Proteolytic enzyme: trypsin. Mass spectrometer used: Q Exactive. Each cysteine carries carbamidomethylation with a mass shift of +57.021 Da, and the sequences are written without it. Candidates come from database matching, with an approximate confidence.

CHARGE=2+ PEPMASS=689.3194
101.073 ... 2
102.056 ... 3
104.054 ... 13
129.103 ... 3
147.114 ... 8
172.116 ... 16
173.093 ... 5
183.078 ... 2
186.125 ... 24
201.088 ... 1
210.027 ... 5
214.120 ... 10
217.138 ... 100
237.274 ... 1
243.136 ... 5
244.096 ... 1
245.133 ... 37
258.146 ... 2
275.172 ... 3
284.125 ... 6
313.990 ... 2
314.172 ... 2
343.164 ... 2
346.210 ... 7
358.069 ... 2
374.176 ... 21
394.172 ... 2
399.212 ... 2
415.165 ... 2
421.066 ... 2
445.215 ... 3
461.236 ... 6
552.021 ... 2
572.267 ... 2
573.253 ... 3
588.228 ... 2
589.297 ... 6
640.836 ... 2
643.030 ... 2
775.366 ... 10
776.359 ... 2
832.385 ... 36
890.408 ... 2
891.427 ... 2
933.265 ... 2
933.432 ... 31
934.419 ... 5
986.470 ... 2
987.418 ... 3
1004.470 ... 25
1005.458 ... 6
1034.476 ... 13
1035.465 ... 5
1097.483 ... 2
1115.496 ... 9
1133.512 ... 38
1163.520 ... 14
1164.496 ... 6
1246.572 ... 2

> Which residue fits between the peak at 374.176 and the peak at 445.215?
The spacing comes out at 71.039. That corresponds to alanine (A), residue mass 71.037.

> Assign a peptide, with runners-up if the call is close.
MIEATGGEQDAQK
Probability: 0.99
Close rivals: -

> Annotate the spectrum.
[(217.138, "a(2)"), (1133.512, "y(11)"), (245.133, "b(2)"), (832.385, "y(8)"), (933.432, "y(9)"), (1004.470, "y(10)"), (374.176, "b(3)"), (104.054, "imm M"), (775.366, "y(7)"), (1115.496, "y(11)-H2O"), (147.114, "y(1)"), (346.210, "y(3)"), (461.236, "y(4)"), (589.297, "y(5)"), (173.093, "internal AT"), (243.136, "internal IE"), (445.215, "b(4)"), (129.103, "y(1)-H2O"), (275.172, "y(2)"), (102.056, "imm E"), (258.146, "y(2)-NH3"), (183.078, "internal EA-H2O"), (314.172, "internal IEA"), (572.267, "y(5)-NH3"), (101.073, "imm Q"), (201.088, "internal EA"), (244.096, "internal QD")]
Likely also present: NVEGSGGETFHSR (2+), giving b(2) 214.120, b(3) 343.164, y(3) 399.212, y(10) 1034.476, y(11) 1163.520